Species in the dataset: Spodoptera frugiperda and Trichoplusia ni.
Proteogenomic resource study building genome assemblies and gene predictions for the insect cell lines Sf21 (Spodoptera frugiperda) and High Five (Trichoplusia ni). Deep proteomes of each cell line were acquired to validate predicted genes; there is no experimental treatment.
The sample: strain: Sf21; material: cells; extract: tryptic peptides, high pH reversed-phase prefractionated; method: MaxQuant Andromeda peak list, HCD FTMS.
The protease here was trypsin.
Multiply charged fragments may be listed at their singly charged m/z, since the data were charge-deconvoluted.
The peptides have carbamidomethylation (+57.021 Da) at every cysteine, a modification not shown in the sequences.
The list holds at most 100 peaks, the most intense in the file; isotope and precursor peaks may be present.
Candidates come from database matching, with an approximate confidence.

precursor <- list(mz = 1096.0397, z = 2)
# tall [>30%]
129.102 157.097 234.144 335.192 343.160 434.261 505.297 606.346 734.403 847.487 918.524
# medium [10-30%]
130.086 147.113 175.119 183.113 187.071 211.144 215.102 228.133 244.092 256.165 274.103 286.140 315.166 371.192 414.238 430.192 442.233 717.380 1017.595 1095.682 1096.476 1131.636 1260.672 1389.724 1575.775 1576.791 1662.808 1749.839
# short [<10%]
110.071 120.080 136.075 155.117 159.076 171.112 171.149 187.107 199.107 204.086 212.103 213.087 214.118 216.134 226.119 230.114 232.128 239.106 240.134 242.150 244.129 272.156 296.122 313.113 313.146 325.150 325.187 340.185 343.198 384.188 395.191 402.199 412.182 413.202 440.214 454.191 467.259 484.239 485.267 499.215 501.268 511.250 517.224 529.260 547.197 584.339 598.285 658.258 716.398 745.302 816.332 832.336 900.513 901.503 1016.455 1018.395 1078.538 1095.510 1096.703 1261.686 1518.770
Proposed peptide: GVVDASSGEEENVALQTAVTSK
P(correct): 0.99
Not ruled out: none
Chemical formula: C90H151N25O38 | Matched intensity: 76% | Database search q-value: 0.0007 | Stretches of unproven order: G1-V2
Peak assignments: a2 = 129.102; y1-NH3 = 130.086; y1 = 147.113; b2 = 157.097; internal-AS = 159.076; internal-VA = 171.112; internal-DA = 187.071; internal-VD-CO = 187.107; internal-QT-H2O = 212.103; internal-NV = 214.118; internal-VD = 215.102; y2-H2O = 216.134; internal-QT = 230.114; y2 = 234.144; internal-LQ = 242.150; internal-EN = 244.092; b3 = 256.165; internal-DAS = 274.103; internal-VDA = 286.140; internal-ENV-H2O = 325.150; y3 = 335.192; internal-ENV = 343.160; a4 = 343.198; b4 = 371.192; a5 = 414.238; y4 = 434.261; b5 = 442.233; a6 = 501.268; y5 = 505.297; b6-H2O = 511.250; b6 = 529.260; b7-H2O = 598.285; y6 = 606.346; y7-H2O = 716.398; y7-NH3 = 717.380; y7 = 734.403; y8 = 847.487; y9-H2O = 900.513; y9-NH3 = 901.503; y9 = 918.524; y10 = 1017.595; y11 = 1131.636; y12 = 1260.672; y12 M+1 = 1261.686; y13 = 1389.724; y14 = 1518.770; y15 = 1575.775; y15 M+1 = 1576.791; y16 = 1662.808; y17 = 1749.839